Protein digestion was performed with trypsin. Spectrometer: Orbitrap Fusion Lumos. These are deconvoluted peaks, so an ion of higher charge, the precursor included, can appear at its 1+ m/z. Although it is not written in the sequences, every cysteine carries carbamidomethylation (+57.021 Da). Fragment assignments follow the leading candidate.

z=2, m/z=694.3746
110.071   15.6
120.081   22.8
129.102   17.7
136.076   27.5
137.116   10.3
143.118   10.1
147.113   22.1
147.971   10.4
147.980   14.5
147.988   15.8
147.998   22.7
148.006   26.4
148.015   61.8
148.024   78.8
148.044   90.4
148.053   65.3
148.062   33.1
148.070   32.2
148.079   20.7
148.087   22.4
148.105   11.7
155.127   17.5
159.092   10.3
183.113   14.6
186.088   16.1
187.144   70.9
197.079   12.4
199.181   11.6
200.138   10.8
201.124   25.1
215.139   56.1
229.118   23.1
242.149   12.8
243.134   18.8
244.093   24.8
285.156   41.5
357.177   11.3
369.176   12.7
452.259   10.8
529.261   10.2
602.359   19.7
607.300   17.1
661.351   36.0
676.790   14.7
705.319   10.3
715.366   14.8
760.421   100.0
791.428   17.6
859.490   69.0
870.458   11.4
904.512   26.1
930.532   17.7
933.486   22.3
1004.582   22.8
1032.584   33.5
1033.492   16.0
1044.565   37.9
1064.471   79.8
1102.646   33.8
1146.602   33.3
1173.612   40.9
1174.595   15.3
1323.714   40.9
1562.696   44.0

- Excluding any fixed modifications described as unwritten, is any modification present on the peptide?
  None to report.

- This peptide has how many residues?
  Residues: 14.

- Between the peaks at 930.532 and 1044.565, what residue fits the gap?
  The step is 114.033; asparagine (N) has residue mass 114.043 and matches it.

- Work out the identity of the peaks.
  129.10 [y1-H2O]; 147.11 [y1]; 187.14 [a2]; 215.14 [b2]; 242.15 [int. AVA]; 285.16 [int. NAV]; 357.18 [int. LEN]; 529.26 [b5]; 661.35 [y7]; 760.42 [y8]; 859.49 [y9]; 930.53 [y10]; 1044.57 [y11]; 1173.61 [y12]

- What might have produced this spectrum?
  TLENAVVADAVASK
Match confidence: secure, 99%

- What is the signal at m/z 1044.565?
  m/z 1044.565 is assigned as y11, that is, the last 11 residues (NAVVADAVASK), charge 1+.